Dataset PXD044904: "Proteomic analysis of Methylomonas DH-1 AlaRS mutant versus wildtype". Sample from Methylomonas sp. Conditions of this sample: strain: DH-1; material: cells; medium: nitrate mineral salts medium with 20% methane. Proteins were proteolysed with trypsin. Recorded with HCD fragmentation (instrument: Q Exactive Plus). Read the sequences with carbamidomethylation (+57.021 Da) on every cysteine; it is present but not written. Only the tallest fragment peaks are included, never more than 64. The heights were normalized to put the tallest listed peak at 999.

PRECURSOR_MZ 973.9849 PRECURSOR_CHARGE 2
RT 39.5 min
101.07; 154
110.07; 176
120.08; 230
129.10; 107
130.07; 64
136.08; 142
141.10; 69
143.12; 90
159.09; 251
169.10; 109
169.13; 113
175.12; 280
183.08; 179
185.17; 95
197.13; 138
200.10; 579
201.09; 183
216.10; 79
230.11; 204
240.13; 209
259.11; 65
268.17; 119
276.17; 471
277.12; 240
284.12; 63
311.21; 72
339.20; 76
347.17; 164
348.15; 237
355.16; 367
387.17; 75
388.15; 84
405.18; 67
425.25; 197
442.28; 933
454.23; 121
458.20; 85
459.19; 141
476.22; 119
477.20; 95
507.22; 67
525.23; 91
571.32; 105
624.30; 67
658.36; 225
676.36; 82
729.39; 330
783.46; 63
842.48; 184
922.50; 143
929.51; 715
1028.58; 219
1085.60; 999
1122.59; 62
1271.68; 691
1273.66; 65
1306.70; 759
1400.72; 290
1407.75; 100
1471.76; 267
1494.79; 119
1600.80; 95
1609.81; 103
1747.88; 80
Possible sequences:
1. AQFEAEWGVSLASEPGLR - very strong, 99%
Modified residues: none
Elemental formula: C87H131N23O28
Intensity explained: 66%
Cleavages seen: 14 of 17
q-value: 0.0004
Order not fixed by the main ion series: A1-Q2, P15-L17
What each peak is: 101.07 [imm(Q)], 120.08 [imm(F)], 159.09 [imm(W)], 175.12 [y1], 183.08 [b2-17], 200.10 [b2], 201.09 [EA internal], 259.11 [FE-18 internal], 268.17 [PGL internal], 277.12 [FE internal], 284.12 [EPG internal], 347.17 [b3], 348.15 [FEA internal], 387.17 [AEW internal], 405.18 [QFE internal], 425.25 [y4-17], 442.28 [y4], 458.20 [b4-18], 459.19 [b4-17], 476.22 [b4], 477.20 [FEAE internal], 571.32 [y5], 658.36 [y6], 729.39 [y7], 842.48 [y8], 929.51 [y9], 1028.58 [y10], 1085.60 [y11], 1271.68 [y12], 1400.72 [y13], 1471.76 [y14], 1600.80 [y15], 1747.88 [y16]